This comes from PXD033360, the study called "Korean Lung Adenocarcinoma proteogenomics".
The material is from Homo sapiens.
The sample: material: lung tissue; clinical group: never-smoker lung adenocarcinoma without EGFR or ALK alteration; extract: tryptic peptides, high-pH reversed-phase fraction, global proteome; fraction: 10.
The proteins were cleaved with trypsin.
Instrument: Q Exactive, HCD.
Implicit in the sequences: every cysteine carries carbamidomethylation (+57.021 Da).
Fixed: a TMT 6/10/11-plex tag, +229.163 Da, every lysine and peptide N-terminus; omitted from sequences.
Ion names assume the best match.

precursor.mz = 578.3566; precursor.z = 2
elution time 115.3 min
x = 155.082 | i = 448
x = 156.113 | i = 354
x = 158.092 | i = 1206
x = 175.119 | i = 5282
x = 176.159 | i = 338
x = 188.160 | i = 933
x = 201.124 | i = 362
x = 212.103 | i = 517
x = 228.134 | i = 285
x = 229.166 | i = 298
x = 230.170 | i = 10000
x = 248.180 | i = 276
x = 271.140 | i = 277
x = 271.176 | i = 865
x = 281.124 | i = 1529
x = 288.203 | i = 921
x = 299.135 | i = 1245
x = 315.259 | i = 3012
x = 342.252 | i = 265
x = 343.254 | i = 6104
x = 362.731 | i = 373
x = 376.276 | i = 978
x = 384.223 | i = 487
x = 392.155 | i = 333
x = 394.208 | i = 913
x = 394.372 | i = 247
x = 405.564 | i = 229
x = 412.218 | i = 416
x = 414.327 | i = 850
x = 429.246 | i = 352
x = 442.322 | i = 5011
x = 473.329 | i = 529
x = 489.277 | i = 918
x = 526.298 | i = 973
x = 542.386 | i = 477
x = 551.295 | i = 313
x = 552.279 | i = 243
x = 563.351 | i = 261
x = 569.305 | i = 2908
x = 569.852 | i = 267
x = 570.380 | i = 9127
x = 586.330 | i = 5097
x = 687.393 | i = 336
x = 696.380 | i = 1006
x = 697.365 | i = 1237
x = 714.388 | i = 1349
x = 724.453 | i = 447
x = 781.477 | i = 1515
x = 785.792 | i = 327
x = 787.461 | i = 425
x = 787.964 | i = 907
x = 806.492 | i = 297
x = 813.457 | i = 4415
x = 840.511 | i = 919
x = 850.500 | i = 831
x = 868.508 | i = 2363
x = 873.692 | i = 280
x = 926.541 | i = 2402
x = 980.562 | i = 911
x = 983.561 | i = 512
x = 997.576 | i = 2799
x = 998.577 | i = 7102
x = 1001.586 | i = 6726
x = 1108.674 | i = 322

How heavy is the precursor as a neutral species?
It is 1154.699 Da, since (m/z − 1.00728) × 2 gives that value.

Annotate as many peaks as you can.
175.119 y1 | 288.203 y2 | 489.277 y5 | 586.330 y6 | 714.388 y7 | 813.457 y8 | 343.254 b1 | 442.322 b2 | 570.380 b3 | 724.453 b5 | 781.477 b6 | 868.508 b7 | 158.092 y1-17 | 271.176 y2-17 | 569.305 y6-17 | 696.380 y7-18 | 697.365 y7-17 | 850.500 b7-18 | 315.259 a1 | 414.327 a2 | 542.386 a3 | 840.511 a7 | 155.082 internal-PG | 201.124 internal-SL | 212.103 internal-PGG | 228.134 internal-VQ | 299.135 internal-PGGS | 412.218 internal-PGGSL | 230.170 tag ion

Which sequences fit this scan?
LVQPGGSLR
Confidence in the match: confident, 99%

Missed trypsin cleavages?
There are none.